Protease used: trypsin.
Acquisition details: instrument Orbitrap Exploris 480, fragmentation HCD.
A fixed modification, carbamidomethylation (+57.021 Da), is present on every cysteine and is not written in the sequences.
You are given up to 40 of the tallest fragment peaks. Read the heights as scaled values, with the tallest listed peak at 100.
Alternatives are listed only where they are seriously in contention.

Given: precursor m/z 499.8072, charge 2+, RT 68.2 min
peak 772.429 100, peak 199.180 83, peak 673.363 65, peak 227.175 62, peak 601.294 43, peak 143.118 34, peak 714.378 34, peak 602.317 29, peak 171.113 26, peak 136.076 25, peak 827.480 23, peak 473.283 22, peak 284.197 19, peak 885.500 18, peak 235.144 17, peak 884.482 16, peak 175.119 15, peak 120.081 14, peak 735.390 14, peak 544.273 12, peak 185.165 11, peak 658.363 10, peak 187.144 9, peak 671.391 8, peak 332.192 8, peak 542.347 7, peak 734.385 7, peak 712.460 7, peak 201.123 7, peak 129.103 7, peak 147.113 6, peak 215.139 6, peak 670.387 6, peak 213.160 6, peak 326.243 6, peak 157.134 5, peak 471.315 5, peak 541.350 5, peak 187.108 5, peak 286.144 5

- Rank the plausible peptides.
  LLVAEGLQR
How sure: fairly high, 90%

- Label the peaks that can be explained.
  y1 = 175.119 | y4 = 473.283 | y5 = 602.317 | y6 = 673.363 | y7 = 772.429 | b2 = 227.175 | b3 = 326.243 | a2 = 199.180 | internal VA-CO = 143.118 | internal VA = 171.113 | internal LV-CO = 185.165 | internal LV = 213.160 | internal LVA = 284.197

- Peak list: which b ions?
  b2 and b3.

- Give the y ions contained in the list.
  y1, y4, y5, y6 and y7.